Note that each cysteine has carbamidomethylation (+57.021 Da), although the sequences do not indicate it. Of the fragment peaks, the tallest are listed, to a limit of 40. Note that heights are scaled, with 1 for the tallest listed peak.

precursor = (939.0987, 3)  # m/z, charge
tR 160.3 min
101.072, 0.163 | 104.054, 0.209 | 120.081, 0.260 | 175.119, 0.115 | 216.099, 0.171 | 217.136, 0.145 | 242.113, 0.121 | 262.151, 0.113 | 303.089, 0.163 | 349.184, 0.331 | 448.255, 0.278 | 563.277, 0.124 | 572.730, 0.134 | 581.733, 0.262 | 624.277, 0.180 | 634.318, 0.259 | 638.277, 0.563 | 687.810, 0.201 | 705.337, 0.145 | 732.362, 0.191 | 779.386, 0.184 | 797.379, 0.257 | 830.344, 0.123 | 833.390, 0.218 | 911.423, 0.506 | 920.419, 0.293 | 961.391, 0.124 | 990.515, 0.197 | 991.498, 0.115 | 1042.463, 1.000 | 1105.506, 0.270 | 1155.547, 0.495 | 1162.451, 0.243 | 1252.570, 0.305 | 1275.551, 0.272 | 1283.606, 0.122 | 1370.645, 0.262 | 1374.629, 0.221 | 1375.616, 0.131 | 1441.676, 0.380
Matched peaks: 175.119: y1+ | 262.151: y2+ | 349.184: y3+ | 448.255: y4+ | 563.277: y5+ | 634.318: y6+ | 797.379: y7+ | 911.423: y8+ | 1042.463: y9+ | 1155.547: y10+ | 1283.606: y11+ | 1370.645: y12+ | 1441.676: y13+ | 830.344: b7+ | 961.391: b8+ | 1162.451: b10+ | 581.733: b10++ | 1275.551: b11+ | 638.277: b11++ | 687.810: b12++ | 572.730: b10-H2O++ | 216.099: int(SQ) | 101.072: immonium Q | 104.054: immonium M | 120.081: immonium F
Assignment: TSQHFNDMSNLVASQIMNYADVSSR (near certain, 99%)
Modified residues: none; Formula: C117H183N35O42S2; Precursor error: +1.5 ppm; Share of listed intensity explained: 71%; Backbone bonds with an ion: 17 of 24; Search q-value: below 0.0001; Source protein: Ras-specific guanine nucleotide-releasing factor 2 (RASGRF2, O14827); Position in protein: 1046-1070; Organism: Homo sapiens; Residues whose order the peaks leave open: T1-D7, S9-N10

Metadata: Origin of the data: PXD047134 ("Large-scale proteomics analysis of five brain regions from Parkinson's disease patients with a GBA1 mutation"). Source organism: Homo sapiens. Non-targeted proteomics of post-mortem brain tissue from Parkinson's disease patients with a GBA1 mutation, idiopathic Parkinson's disease patients and matched controls. The study asks how protein levels and pathways differ between these groups across five brain regions. Conditions of this sample: material: brain tissue; clinical group: idiopathic Parkinson's disease. Proteolytic enzyme: trypsin. Instrument: Q Exactive HF; fragmentation: HCD.